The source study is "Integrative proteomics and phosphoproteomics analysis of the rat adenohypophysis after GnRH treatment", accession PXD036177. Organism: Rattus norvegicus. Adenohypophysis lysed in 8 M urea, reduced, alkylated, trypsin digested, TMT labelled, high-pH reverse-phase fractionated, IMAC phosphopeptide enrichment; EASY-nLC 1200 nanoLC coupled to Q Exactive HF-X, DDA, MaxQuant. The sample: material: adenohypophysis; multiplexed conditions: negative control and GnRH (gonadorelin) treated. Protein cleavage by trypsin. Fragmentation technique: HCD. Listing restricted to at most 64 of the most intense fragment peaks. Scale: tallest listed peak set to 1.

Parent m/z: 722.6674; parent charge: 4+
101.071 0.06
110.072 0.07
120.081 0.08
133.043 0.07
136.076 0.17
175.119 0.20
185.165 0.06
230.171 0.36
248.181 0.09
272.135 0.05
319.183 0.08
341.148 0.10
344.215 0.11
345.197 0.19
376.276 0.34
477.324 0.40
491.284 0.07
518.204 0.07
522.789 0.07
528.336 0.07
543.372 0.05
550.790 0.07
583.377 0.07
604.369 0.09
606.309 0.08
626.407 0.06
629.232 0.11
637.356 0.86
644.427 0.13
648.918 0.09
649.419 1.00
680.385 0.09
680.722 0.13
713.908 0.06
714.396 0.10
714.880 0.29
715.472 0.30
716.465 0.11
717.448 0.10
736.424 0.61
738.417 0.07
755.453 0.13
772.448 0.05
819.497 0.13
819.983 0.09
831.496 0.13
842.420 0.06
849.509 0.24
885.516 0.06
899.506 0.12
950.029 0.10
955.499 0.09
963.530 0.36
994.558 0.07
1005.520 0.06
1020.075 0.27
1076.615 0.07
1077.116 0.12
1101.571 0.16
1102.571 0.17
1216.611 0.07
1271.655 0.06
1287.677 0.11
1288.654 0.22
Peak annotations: 376.276 = y1 +K(+229.16), 477.324 = y2 +T, 637.356 = y3 +C(+57.02), 319.183 = y3++, 736.424 = y4 +V, 849.509 = y5 +L, 543.372 = b3 +(+229.16)-VTL, 644.427 = b4 +T, 649.419 = b8++, 755.453 = b10++ +PD, 819.497 = b11++ +Q, 899.506 = b12++ +C(+57.02), 963.530 = b13++ +Q, 1020.075 = b14++ +L, 1076.615 = b15++ +L, 831.496 = y5-H2O, 626.407 = b4-H2O, 341.148 = int(PDQ), 583.377 = int(PQK(+229.16)), 101.071 = immonium Q, 133.043 = immonium C(cam), 230.171 = intact tag, 1077.116 = b15++ M+1
Peptide candidates: {"(+229.16)-VTLTAPQK(+229.16)PDQC(+57.02)QLLVC(+57.02)TK(+229.16)": "firm"}
PTMs: a TMT 6/10/11-plex tag on the N-terminus, a TMT 6/10/11-plex tag on K8, carbamidomethylation on C12, carbamidomethylation on C17 and a TMT 6/10/11-plex tag on K19
Chemical formula: C118[13C]12H222N29[15N]3O36S2
Calculated mass: 2886.6280 Da
Matched intensity: 57%
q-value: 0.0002
Protein match: TEN1 subunit of CST complex (Ten1, A0ABK0LG84)
Species: Rattus norvegicus
Neutral mass: 2886.640 Da
Order taken from the database: V1-L3, A5-K8, P9-D10
Looks chimeric with: (+229.16)-NFLINYYNR, charge 2, m/z 723.39; its peaks: 175.119 = y1, 491.284 = b2, 604.369 = b3, 717.448 = b4, 842.420 = y6, 955.499 = y7, 994.558 = b6, 1102.571 = y8